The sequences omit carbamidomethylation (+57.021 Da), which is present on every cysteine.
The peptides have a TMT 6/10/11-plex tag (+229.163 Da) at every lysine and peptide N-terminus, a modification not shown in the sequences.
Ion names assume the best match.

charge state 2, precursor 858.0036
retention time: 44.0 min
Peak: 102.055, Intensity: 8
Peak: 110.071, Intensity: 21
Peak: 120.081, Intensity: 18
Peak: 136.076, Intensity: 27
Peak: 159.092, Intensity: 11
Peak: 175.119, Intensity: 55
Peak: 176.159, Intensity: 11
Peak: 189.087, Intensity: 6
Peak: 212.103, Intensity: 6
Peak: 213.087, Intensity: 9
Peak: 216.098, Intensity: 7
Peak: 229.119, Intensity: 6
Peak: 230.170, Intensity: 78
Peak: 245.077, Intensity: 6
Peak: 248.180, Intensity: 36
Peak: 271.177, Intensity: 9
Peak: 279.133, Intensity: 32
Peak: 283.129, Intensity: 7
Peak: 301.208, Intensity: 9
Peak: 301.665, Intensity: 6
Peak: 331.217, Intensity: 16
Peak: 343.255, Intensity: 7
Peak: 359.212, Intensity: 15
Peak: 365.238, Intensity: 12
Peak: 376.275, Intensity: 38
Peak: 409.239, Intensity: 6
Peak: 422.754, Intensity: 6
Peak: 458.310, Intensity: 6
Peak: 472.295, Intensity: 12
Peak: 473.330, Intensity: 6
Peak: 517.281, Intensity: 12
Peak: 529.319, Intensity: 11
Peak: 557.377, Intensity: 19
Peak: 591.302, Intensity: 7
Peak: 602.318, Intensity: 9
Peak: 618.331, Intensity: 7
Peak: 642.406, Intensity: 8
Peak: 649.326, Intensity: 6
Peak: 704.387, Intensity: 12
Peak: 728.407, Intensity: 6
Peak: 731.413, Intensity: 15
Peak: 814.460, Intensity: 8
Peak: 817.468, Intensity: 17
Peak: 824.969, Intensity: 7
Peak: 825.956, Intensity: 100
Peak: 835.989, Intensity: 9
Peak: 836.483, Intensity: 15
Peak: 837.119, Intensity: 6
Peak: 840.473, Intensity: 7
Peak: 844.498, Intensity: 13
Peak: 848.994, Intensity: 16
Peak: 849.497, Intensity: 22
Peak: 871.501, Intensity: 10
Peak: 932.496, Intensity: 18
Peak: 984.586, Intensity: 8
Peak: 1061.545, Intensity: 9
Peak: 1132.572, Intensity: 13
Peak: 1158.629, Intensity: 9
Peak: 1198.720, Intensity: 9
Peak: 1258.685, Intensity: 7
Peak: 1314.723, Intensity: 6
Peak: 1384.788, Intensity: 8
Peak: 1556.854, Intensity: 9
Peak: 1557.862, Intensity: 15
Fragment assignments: y1 +R at 175.119, y4 +GII at 458.310, y5 +V at 557.377, y8 +GQE at 871.501, y9 +L at 984.586, y11 +TL at 1198.720, y13 +GE at 1384.788, b1 +T at 331.217, b3 +GE at 517.281, b4 +T at 618.331, b5 +L at 731.413, b6 +L at 844.498, b9 +GQE at 1158.629, b11 +VG at 1314.723, y2-NH3 at 271.177, parent-H2O++ at 848.994, parent-NH3++ at 849.497, Imm-E at 102.055, intact tag at 230.170
Candidates: {"TGETLLGQEVGIIR": "near certain"}
Modified residues: only the fixed ones
Molecular formula: C72[13C]4H132N19[15N]O24
Calculated monoisotopic mass: 1713.9828 Da
Mass error: +5.7 ppm
Share of listed intensity explained: 34%
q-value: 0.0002
Protein match: histidine kinase (E8L03_16570, A0ABX6NIN4)
Residues: 237-250
Protein's organism: Oceanidesulfovibrio marinus

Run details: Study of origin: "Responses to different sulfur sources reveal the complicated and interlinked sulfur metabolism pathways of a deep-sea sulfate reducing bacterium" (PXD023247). The sample analysed here came from Oceanidesulfovibrio marinus. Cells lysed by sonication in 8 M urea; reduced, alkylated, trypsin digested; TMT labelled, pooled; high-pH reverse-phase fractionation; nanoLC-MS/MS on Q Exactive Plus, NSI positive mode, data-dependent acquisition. Sample conditions: run type: fraction series; strain: CS1; material: cells. Protease used: trypsin. The instrument was Q Exactive Plus, and the fragmentation method was HCD.